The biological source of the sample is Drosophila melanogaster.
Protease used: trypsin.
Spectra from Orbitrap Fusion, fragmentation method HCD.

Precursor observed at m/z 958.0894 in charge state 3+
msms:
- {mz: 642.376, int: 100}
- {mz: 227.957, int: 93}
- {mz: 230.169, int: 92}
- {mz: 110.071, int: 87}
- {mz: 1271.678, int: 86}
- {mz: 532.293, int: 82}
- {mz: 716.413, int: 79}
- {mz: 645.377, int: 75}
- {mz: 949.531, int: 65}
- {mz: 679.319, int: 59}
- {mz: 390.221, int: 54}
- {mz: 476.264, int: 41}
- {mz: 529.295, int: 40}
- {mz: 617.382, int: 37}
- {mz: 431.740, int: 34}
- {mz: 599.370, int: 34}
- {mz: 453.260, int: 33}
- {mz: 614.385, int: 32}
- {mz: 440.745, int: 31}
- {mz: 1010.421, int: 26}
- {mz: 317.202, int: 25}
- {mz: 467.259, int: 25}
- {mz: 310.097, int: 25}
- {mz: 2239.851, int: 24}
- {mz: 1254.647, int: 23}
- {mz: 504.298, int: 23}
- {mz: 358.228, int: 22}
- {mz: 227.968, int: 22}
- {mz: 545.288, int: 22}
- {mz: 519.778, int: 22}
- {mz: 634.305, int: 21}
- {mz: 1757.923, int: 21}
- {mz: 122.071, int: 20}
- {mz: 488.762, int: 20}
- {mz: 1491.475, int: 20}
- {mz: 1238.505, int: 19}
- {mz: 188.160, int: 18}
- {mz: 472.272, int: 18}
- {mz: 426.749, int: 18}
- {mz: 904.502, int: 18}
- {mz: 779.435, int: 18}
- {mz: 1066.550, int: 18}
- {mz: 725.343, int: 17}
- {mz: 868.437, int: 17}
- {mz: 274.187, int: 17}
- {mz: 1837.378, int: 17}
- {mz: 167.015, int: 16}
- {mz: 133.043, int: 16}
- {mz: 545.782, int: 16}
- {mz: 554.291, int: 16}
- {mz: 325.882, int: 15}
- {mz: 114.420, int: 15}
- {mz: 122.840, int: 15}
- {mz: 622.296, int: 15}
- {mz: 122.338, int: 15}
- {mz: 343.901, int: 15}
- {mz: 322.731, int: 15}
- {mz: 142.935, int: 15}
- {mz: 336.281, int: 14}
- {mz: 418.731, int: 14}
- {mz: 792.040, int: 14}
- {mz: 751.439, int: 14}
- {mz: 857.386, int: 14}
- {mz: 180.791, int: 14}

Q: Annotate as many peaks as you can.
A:
* 274.187 = y2 +VR
* 622.296 = y5 +SC[+57.0215]T
* 679.319 = y6 +G
* 1010.421 = y9 +DTD
* 1238.505 = y11 +NN
* 472.272 = b3 +[+229.1629]-NGA
* 529.295 = b4 +G
* 642.376 = b5 +L
* 779.435 = b6 +H
* 390.221 = b6²⁺
* 440.745 = b7²⁺ +T
* 476.264 = b8²⁺ +A
* 519.778 = b9²⁺ +S
* 431.740 = b7-H2O²⁺
* 467.259 = b8-H2O²⁺
* 554.291 = b10-H2O²⁺
* 634.305 = b11-H2O²⁺
* 614.385 = a5
* 751.439 = a6
* 110.071 = imm H
* 133.043 = imm C(cam)
* 230.169 = tag ion

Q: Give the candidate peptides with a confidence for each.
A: [+229.1629]-NGAGLHTASSC[+57.0215]YWNNDTDGSC[+57.0215]TVR
ID confidence: 0.99
Other contenders: none

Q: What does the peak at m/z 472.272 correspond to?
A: The annotation at m/z 472.272 is b3, which stands for the first 3 residues (NGA), charge 1+.

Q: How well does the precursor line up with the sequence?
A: With a calculated m/z of 958.0907, the error comes to -1.4 ppm.

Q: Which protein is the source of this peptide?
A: Dynein light chain Tctex-type (Dlc90F, Q94524), residues 71 to 94.